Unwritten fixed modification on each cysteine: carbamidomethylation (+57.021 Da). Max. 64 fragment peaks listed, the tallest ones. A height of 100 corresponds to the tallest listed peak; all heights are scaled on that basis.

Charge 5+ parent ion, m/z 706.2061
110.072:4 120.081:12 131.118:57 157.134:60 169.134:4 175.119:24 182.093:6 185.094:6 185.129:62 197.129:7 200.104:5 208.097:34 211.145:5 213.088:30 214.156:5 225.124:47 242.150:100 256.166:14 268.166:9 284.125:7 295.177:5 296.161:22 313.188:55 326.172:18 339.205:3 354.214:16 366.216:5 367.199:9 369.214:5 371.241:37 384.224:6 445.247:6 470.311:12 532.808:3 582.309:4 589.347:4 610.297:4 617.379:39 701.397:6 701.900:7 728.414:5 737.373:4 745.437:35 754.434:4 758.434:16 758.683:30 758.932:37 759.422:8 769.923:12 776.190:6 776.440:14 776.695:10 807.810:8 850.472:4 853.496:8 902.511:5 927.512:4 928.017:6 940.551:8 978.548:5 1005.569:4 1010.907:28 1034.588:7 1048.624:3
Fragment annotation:
y1 +R: 175.119
y3 +PV: 371.241
y4 +V: 470.311
y5 +F: 617.379
y6 +Q: 745.437
y12^2: 701.397
y13^2 +H: 769.923
y16^2 +TTL: 927.512
y21^3: 807.810
y22^3 +H: 853.496
y23^3 +F: 902.511
y25^3 +DL: 978.548
y26^3 +P: 1010.907
y27^3 +A: 1034.588
b2 +LQ: 242.150
b3 +A: 313.188
b11^2: 582.309
y3-NH3: 354.214
y6-NH3: 728.414
b2-NH3: 225.124
b3-H2O: 295.177
b3-NH3: 296.161
a2: 214.156
int AL-CO: 157.134
int VP-CO: 169.134
int PD-CO: 185.094
int AL: 185.129
int VP: 197.129
int QA: 200.104
int PD: 213.088
int ALA: 256.166
int APD: 284.125
int PDL: 326.172
int QALA: 384.224
int PDLFH: 610.297
immonium H: 110.072
immonium F: 120.081
y12^2 13C: 701.900
y16^2 13C: 928.017
Proposed peptides:
#1 LQALAPDLFHGLRKLTTLHMRANAIQFVPVR [0.99]
Elemental formula: C161H264N48O39S
Mass error: +2.0 ppm
Bond coverage: 17 of 30
Protein match: Leucine-rich repeat transmembrane neuronal protein 1 (LRRTM1, Q86UE6)
Location: 149-179
Neutral mass: 3525.994 Da
Order not shown by the fragments: L1-Q2, D7-L8, L12-L15, T16-L18, M20-I25, P29-V30

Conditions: Source species: Homo sapiens. The protein sample was treated with trypsin for digestion. The spectra were recorded with HCD fragmentation.